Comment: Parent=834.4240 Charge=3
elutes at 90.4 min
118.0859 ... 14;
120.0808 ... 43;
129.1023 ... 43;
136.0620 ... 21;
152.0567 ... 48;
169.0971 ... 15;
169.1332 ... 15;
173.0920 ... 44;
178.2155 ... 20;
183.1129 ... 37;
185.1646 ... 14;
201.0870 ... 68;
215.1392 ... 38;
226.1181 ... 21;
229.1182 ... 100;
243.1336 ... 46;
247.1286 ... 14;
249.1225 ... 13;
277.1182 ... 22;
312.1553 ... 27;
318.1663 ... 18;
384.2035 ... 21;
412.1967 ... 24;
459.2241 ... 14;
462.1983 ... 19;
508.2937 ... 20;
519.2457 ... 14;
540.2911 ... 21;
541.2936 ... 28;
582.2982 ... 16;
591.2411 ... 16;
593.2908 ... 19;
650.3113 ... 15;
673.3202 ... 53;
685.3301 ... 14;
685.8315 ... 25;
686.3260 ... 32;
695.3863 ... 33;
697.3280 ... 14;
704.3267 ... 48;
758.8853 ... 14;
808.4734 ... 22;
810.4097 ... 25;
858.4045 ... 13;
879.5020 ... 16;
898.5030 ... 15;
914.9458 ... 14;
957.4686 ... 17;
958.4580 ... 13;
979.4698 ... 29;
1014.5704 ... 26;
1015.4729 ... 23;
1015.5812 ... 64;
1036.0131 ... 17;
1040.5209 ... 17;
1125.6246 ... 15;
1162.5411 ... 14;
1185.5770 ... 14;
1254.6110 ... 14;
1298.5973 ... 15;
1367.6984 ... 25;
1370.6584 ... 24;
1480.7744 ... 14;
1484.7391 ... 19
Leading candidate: IEFEGQPVDFVDPNKQNLIAEV (firm)
PTMs: none
Calculated monoisotopic mass: 2500.2486 Da
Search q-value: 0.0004
From protein: Carbamoyl-phosphate synthase [ammonia], mitochondrial (CPS1, P31327)
Taxon: Homo sapiens
Measured neutral mass: 2500.250 Da
Fragment matches:
118.0859,y1
120.0808,F immonium
215.1392,a2
229.1182,y2-H2O
243.1336,b2
247.1286,y2
312.1553,int. PVD
318.1663,y3
459.2241,int. PVDF
462.1983,int. FEGQ
519.2457,b4
582.2982,int. PNKQN
673.3202,int. PVDFVD
695.3863,int. PNKQNL
704.3267,b6
979.4698,b17++
1015.4729,b9
1036.0131,b18++
1125.6246,y10
1162.5411,b10
1185.5770,y21-H2O++

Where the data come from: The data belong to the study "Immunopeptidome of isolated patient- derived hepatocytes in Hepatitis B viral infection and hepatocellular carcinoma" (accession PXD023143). The sample was obtained from Homo sapiens. Conditions of this sample: extract: HLA-I bound peptides (immunoprecipitation). No digest: the peptides were measured without adding a protease. Note that the data were acquired on Orbitrap Fusion Lumos with HCD fragmentation.